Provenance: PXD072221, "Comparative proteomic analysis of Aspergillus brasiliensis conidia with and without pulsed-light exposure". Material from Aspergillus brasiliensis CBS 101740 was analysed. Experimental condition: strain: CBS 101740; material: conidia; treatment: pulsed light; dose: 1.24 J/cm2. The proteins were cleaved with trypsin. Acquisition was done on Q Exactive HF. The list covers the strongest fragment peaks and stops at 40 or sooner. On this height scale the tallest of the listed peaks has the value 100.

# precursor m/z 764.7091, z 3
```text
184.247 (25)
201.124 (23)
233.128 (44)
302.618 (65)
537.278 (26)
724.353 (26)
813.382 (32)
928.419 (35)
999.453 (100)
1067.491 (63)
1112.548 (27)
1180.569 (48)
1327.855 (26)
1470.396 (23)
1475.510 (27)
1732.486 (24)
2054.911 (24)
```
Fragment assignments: 537.28: y4; 813.38: y6 +FE; 928.42: y7 +D; 999.45: y8 +A; 1112.55: y9 +I; 201.12: b2 +IS; 724.35: b7; 1067.49: b10 +IDD; 1180.57: b11 +I
Possible sequences:
1) ISVGTEHIDDIIADFEQSFR - good, 90%
Chemical formula: C101H154N26O35
Calculated monoisotopic mass: 2291.1070 Da
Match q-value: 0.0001
Measured neutral mass: 2291.105 Da
Residues the ladder does not order: I1-S2, V3-H7, I8-D10, F15-E16, Q17-R20